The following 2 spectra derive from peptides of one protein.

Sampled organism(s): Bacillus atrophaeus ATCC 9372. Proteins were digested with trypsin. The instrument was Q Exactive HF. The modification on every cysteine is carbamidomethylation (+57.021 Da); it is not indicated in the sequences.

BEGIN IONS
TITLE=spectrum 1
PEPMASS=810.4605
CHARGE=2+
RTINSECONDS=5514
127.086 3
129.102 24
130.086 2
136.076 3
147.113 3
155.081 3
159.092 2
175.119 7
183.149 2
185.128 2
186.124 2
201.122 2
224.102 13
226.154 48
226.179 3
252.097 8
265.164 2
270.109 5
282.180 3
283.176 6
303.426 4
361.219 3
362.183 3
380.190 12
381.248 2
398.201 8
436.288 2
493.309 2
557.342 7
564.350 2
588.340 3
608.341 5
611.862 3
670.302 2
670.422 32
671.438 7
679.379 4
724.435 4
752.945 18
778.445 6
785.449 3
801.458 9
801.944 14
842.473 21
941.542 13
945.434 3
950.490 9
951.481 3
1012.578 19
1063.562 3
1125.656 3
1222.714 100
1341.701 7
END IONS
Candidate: N[+0.9840]GPKPIAVGDLPVSVR
Estimated probability: 99%
Explained peaks: 127.086 int(GP-CO), 155.081 int(GP), 175.119 y1, 185.128 int(IA), 226.154 int(PK), 252.097 b3-H2O, 270.109 b3, 282.180 int(PIA), 283.176 int(GPK), 361.219 y3, 380.190 b4-H2O, 381.248 int(PIAV), 398.201 b4, 436.288 int(PKPI), 557.342 y5, 608.341 b6, 611.862 y12^2, 670.422 y6, 679.379 b7, 724.435 y14^2, 752.945 y15^2, 778.445 b8, 785.449 y7, 801.458 prec-H2O^2, 801.944 prec-NH3^2, 842.473 y8, 941.542 y9, 950.490 b10, 1012.578 y10, 1125.656 y11, 1222.714 y12

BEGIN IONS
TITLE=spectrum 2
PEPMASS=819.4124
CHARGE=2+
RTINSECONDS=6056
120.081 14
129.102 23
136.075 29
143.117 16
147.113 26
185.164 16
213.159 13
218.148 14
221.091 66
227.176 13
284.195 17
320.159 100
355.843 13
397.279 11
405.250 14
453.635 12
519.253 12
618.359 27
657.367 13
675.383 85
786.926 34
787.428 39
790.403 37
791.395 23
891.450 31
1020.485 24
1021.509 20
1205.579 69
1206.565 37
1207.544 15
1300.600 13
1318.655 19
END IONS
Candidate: YGVIGQETN[+0.9840]GPGGLFK
Estimated probability: 99%
Explained peaks: 120.081 imm. F, 129.102 y1-H2O, 136.075 imm. Y, 147.113 y1, 185.164 int(VI-CO), 213.159 int(VI), 221.091 b2, 320.159 b3, 618.359 y6, 675.383 y7, 790.403 y8, 891.450 y9, 1020.485 y10, 1205.579 y12, 1318.655 y13

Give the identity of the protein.
6-phospho-beta-glucosidase (BATR1942_17235, A0ABM5M2X5).

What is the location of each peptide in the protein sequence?
YGVIGQETNGPGGLFK (106-121), NGPKPIAVGDLPVSVR (362-377).

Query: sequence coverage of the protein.
Out of 442 residues, 32; that is 7%.